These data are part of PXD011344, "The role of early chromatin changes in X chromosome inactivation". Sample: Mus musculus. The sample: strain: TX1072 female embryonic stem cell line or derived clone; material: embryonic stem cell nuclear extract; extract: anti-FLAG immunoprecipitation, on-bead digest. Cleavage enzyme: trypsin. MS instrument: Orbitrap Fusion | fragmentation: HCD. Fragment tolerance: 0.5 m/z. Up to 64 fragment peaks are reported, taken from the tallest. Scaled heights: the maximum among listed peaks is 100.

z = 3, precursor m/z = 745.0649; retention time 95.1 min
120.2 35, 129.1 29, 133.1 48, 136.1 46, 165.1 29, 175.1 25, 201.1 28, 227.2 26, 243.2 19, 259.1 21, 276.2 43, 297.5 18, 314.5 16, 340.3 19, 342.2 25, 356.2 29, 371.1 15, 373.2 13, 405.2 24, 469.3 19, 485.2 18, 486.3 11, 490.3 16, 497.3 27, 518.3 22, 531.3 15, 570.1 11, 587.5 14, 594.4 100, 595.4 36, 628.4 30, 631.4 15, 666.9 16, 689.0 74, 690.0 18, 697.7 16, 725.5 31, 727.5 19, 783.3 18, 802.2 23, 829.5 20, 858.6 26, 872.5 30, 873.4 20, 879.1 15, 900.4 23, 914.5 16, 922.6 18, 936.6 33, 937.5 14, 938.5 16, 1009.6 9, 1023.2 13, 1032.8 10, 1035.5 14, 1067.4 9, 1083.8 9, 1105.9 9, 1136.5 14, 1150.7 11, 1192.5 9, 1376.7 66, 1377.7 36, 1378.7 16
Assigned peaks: y5 at 594.4; y11^2 at 689.0; y11 at 1376.7; imm(Y) at 136.1; b2 at 276.2; y11+i at 1377.7; y5+i at 595.4; imm(F) at 120.2; b8-H2O at 936.6; y6 at 725.5; y7 at 872.5; y4 at 497.3; y14^2 at 858.6; y1 at 175.1; b3 at 405.2; y13^2 at 802.2; b4 at 518.3; b2-NH3 at 259.1; a7 at 829.5; y7+i at 873.4; b6-NH3 at 727.5; a4 at 490.3; b5 or y10-H2O^2 at 631.4; b8-H2O+i at 937.5; y8 at 1035.5; y9 at 1150.7
Call: FQELLLLPEDYFMPPPKR
P(correct): 99%
Modifications: none
Chemical formula: C107H161N23O27S
Theoretical neutral mass: 2232.1653 Da
Error: +3.4 ppm
Explained intensity: 55%
Bonds covered: 12 of 17
Protein match: Neuralized-like protein 4 (Neurl4, Q5NCX5)
Protein positions: 1347-1364
Stretches of unproven order: F1-Q2, P8-E9, P15-K17